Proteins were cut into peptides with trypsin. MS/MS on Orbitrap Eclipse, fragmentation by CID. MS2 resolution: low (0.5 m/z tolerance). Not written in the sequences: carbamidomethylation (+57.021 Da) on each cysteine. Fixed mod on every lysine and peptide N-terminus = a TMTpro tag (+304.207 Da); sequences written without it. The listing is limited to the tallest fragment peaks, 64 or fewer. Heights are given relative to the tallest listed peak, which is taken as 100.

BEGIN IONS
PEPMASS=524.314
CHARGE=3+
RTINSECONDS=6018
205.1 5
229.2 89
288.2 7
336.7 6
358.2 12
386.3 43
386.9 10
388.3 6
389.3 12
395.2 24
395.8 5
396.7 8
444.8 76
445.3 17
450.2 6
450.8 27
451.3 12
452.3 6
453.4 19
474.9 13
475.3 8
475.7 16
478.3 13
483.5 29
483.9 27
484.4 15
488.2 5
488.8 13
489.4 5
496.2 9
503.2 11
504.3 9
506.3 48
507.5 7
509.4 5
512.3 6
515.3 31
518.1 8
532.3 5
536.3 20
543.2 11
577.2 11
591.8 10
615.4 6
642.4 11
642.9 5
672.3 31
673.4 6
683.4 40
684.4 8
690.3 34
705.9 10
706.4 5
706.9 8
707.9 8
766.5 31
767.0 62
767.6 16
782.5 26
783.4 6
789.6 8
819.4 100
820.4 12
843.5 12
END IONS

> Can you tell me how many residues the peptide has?
12 residues long.

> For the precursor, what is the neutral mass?
Evaluating 3 × (m/z − 1.00728) gives 1569.920 Da.

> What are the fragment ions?
288.2 y2 | 389.3 y3 | 536.3 y4 | 683.4 y5 | 782.5 y6 | 532.3 b3 | 789.6 b6 | 395.2 b6++ | 444.8 b7++ | 591.8 b9++ | 642.4 b10++ | 672.3 b5-H2O | 386.3 b6-H2O++ | 509.4 b8-H2O++ | 690.3 b5 or b11-H2O++ | 673.4 b5-H2O isotope | 684.4 y5 isotope | 783.4 y6 isotope

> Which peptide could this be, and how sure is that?
AGVASVVFFTLR
ID confidence: almost certain, 99%
Lower-ranked matches: none found

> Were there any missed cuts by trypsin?
Zero missed sites.

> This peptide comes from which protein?
Oxidoreductase (KY5_0336, A0A291Q1J1), residues 113 to 124.

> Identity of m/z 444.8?
For m/z 444.8, the assignment is b7++: the first 7 residues (AGVASVV), charge 2+.